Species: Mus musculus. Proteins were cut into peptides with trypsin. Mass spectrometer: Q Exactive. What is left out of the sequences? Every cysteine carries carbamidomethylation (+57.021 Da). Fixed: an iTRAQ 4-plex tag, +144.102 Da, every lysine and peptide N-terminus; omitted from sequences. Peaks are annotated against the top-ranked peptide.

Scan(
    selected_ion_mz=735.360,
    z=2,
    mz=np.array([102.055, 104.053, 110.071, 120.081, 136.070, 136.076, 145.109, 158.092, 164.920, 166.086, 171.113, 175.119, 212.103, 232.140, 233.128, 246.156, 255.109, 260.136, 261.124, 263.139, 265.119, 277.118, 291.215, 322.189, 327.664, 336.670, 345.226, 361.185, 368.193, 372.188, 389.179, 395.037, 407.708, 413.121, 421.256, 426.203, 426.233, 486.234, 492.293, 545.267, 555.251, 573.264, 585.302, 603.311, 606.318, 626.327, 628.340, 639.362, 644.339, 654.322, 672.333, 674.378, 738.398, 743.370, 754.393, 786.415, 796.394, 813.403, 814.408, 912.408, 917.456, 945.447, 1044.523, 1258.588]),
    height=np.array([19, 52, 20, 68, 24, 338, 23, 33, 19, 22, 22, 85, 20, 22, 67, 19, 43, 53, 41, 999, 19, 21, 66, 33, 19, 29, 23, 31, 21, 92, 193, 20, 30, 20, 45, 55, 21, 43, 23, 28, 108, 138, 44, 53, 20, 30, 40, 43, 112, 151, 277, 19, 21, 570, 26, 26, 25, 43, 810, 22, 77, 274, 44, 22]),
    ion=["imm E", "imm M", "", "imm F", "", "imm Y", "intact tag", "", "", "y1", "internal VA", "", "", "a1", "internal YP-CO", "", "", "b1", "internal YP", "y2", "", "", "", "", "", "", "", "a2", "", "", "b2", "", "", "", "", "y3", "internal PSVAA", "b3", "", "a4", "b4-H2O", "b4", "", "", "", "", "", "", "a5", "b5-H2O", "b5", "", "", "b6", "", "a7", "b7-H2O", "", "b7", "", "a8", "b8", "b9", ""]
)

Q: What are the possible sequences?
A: DEPSVAAMVYPF (0.99)

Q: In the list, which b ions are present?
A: b1, b2, b3, b4, b5, b6, b7, b8 and b9.